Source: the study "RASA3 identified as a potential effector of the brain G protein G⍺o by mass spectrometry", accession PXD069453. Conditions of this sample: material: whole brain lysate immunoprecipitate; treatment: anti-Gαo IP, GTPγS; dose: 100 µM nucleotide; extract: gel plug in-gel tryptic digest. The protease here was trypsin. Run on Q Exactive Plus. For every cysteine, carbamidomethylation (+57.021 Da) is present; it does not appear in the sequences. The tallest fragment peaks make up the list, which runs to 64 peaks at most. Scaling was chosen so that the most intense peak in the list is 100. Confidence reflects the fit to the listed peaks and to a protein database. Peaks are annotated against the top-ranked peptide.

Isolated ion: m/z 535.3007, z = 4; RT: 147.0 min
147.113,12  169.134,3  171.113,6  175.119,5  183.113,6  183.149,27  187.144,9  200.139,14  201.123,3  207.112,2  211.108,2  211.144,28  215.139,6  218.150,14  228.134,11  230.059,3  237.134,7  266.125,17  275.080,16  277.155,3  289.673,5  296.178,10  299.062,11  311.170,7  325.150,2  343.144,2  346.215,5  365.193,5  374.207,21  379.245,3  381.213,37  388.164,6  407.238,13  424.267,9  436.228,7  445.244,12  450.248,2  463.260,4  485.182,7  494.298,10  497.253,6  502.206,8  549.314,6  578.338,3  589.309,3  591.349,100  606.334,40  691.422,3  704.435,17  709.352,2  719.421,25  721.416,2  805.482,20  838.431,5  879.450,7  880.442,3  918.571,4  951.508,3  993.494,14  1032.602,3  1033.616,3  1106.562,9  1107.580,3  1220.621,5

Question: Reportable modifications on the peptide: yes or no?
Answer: No, nothing to report.

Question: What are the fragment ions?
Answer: 147.113 y1 +K; 218.150 y2 +A; 381.213 y3 +Y; 494.298 y4 +I; 591.349 y5 +P; 296.178 y5(2+); 704.435 y6 +L; 805.482 y7 +T; 918.571 y8 +I; 1032.602 y9 +N; 171.113 b2 +GL; 407.238 b4 +VH; 606.334 b6 +QA; 719.421 b7 +I; 879.450 b8 +C; 993.494 b9 +N; 497.253 b9(2+); 1220.621 b11 +LN; 200.139 y2-H2O; 201.123 y2-NH3; 589.309 b6-NH3; 379.245 a4; 578.338 a6; 691.422 a7; 183.149 LP-CO internal; 187.144 IT-CO internal; 211.144 LP internal; 215.139 IT internal; 228.134 NL internal; 237.134 VH internal; 266.125 HQ internal; 275.080 CN internal; 277.155 IY internal; 365.193 VHQ internal; 374.207 PIY internal; 388.164 ICN internal; 436.228 VHQA internal; 445.244 PIYA internal; 450.248 HQAI internal; 502.206 CNLN internal

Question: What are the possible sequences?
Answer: {"GLVHQAICNLNITLPIYAK": "very strong"}

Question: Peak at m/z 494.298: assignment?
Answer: Identity of m/z 494.298: y4 - the last 4 residues (IYAK), charge 1+.

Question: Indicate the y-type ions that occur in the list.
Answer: y1, y2, y3, y4, y5, y6, y7, y8 and y9.

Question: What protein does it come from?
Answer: Ankyrin-2 (Ank2, Q8C8R3), residues 1406 to 1424.

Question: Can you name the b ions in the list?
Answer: b2, b4, b6, b7, b8, b9 and b11.